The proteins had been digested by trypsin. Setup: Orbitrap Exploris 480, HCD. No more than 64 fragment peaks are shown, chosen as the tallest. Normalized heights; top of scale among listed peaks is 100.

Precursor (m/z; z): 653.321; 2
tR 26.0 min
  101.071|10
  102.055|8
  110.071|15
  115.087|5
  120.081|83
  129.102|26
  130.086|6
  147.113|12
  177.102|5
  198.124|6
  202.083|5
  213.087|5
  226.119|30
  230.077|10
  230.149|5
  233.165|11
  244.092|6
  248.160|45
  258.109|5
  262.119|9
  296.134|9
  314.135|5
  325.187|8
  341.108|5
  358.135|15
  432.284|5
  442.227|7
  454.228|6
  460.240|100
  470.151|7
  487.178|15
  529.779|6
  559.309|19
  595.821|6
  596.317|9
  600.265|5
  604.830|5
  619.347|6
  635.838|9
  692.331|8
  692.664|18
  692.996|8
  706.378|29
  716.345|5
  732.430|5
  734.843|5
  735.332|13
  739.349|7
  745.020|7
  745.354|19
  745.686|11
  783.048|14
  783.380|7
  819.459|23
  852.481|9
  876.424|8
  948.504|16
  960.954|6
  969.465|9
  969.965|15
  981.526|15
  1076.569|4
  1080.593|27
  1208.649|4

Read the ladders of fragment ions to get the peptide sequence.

The uncharged mass of the precursor at m/z 653.321 (2+) is 1304.627 Da.

Reading from the C-terminal end, the y series starts at water plus a proton (19.018):
y1 147.113: +128.095 = K
y2 248.160: +101.047 = T
y4 460.240: +212.080 = maybe D + P; order not shown
y5 559.309: +99.069 = V
y6 706.378: +147.069 = F
y7 819.459: +113.081 = L/I
y8 948.504: +129.045 = E
y9 1076.569: +128.065 = Q
Beyond the last y ion, up to the whole peptide (MH+): 229.07 = maybe D + N; order not shown

b series read N-terminus first; origin at a proton (1.007):
b2 230.077: +229.070 = maybe D + N; order not shown
b3 358.135: +128.058 = Q
b4 487.178: +129.043 = E
b5 600.265: +113.087 = L/I

The steps fix <229.070>QELFV<212.080>TK, where a mass stands for residues that they leave open. L stands for leucine or isoleucine, which have the same mass.

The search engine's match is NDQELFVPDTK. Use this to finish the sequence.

- ND: calculated 229.070, observed 229.070
- PD: calculated 212.080, observed 212.080
Calculated mass 1304.625 Da; observed 1304.627 Da.

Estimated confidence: 0.99
Identified fragments: 101.071 = imm. Q, 102.055 = imm. E, 120.081 = imm. F, 129.102 = y1-H2O, 130.086 = y1-NH3, 147.113 = y1, 202.083 = a2, 213.087 = int(PD), 230.077 = b2, 230.149 = y2-H2O, 244.092 = int(DQ), 248.160 = y2, 258.109 = int(QE), 314.135 = int(PDT), 341.108 = b3-NH3, 358.135 = b3, 442.227 = y4-H2O, 460.240 = y4, 470.151 = b4-NH3, 487.178 = b4, 529.779 = y9-H2O 2+, 559.309 = y5, 600.265 = b5, 706.378 = y6, 819.459 = y7, 948.504 = y8, 1076.569 = y9